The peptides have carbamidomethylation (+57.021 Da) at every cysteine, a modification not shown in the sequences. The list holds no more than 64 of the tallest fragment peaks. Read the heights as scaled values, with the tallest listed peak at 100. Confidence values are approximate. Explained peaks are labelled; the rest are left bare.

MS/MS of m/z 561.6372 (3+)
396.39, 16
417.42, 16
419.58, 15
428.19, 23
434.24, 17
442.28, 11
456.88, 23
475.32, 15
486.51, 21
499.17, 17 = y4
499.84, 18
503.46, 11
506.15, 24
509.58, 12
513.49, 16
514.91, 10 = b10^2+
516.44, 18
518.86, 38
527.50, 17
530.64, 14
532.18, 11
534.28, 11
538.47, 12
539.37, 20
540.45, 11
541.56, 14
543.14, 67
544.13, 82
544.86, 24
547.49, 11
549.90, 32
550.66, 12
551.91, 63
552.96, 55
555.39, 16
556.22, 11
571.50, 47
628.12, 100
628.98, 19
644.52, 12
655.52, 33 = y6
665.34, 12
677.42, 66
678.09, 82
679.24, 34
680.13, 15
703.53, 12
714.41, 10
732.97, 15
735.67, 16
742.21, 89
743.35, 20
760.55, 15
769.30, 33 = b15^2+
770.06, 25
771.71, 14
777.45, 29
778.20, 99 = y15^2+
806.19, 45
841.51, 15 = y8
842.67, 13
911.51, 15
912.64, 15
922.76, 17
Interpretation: KQWSGAIASVVGNTHK [0.98]
Mods: none
Molecular formula: C74H119N23O22
Calculated monoisotopic mass: 1681.8900 Da
Precursor error: -0.1 ppm
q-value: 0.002
Protein's organism: Selaginella moellendorffii
Precursor neutral mass: 1681.890 Da
Stretches of unproven order: Q2-A8, S9-V10, V11-G12, N13-H15

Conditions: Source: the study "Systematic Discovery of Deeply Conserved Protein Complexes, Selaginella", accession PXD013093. The sample is from Selaginella moellendorffii. Recorded for this sample: run type: fraction series; material: green tissue; extract: native protein extract, size exclusion chromatography; fraction: SEC fraction 33. The enzyme used for digestion was trypsin. Acquisition was done on Orbitrap Fusion Lumos. Fragment masses are of low resolution, good to about 0.5 m/z.